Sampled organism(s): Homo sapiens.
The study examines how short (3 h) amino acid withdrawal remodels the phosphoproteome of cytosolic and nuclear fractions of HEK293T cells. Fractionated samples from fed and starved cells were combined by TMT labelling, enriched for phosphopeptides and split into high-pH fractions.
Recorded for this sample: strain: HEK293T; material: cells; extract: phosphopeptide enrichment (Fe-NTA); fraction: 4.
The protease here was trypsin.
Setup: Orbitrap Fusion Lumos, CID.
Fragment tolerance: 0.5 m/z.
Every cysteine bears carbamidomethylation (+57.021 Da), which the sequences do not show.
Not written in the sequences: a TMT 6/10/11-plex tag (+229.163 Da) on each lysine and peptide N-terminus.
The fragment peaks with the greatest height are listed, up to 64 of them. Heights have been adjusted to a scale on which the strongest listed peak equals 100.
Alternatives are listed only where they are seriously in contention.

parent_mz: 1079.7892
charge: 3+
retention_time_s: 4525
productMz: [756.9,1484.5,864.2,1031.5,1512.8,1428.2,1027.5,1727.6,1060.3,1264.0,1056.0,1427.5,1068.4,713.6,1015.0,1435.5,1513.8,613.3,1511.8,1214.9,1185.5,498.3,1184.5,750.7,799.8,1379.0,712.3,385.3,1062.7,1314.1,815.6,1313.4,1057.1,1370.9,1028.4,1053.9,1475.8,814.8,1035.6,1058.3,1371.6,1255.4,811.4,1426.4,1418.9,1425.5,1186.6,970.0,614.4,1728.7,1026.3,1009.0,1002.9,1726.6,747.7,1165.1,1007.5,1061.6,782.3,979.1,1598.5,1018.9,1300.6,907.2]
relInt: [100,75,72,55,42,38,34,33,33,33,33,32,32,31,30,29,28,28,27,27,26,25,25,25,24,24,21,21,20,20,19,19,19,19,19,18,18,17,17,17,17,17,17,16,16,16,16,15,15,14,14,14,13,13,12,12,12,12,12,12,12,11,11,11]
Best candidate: HSTS(+79.97)GTDEGEDGDEPDDGSNDVVDLLPR - very low, 30% / HS(+79.97)TSGTDEGEDGDEPDDGSNDVVDLLPR - very low, 30% / HSTSGT(+79.97)DEGEDGDEPDDGSNDVVDLLPR - very low, 15% / HST(+79.97)SGTDEGEDGDEPDDGSNDVVDLLPR - very low, 15%
Too few site-determining ions to place the modification firmly.
Protein match: Cytoskeleton-associated protein 5 (CKAP5, Q14008) | Taxon: Homo sapiens
Peak assignments, taking the likeliest candidate: 385.3 is y3, 498.3 is y4, 613.3 is y5, 712.3 is y6, 713.6 is b11^2+, 782.3 is b6-H3PO4, 811.4 is y7, 814.8 is b14-H3PO4^2+, 864.2 is b14^2+, 907.2 is y17^2+, 970.0 is b16^2+, 1027.5 is b17^2+, 1056.0 is b18^2+, 1165.1 is b21-H3PO4^2+, 1184.5 is y11, 1214.9 is b22-H3PO4^2+, 1313.4 is b23^2+, 1370.9 is b24^2+, 1425.5 is b11, 1426.4 is b11 iso1, 1427.5 is b25^2+, 1511.8 is y14, 1726.6 is b14